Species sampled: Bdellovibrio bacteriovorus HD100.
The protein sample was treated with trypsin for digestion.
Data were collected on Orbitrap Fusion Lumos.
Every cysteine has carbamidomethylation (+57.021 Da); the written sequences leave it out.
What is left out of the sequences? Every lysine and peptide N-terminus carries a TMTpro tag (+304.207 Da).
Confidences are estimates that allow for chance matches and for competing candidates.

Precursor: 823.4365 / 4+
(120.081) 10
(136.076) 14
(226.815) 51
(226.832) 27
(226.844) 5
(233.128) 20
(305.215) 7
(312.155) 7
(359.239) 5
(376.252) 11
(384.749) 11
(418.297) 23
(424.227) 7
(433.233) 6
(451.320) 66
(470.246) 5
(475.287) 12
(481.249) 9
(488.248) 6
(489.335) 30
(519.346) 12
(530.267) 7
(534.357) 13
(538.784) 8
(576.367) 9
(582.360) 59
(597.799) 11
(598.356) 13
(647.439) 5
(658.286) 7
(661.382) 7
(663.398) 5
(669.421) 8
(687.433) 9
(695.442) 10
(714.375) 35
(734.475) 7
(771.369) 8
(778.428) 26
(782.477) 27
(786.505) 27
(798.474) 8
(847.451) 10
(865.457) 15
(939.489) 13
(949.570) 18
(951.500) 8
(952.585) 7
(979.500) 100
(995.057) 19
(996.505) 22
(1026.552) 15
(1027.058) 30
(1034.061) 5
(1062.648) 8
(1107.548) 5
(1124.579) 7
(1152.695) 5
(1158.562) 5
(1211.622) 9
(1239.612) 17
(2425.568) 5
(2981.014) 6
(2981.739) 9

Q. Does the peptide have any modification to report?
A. Affirmative: oxidation on M12.

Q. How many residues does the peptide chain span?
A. It has 25 residues.

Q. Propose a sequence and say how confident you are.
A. ITGSDSNPYPPM[+15.9949]STQLESLGISIMK
Estimated probability: 99%
Not ruled out: none in contention

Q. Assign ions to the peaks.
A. 136.076 imm Y, 305.215 cleaved tag, 418.297 b1, 451.320 y1, 519.346 b2, 576.367 b3, 582.360 y2, 658.286 PPM[+15.9949]STQ internal, 663.398 b4, 695.442 y3, 778.428 b5, 782.477 y4, 847.451 b6-18, 865.457 b6, 951.500 a7, 952.585 y6, 979.500 b7, 1026.552 y16(2+), 1027.058 y16(2+) M+1, 1152.695 y8, 1211.622 a9, 1239.612 b9

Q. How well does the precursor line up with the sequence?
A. Computed m/z 823.4341, giving +3.0 ppm error.

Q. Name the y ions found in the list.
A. y1, y2, y3, y4, y6, y8 and y16.

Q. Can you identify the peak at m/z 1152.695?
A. The annotation at m/z 1152.695 is y8, which stands for the last 8 residues (SLGISIMK), charge 1+.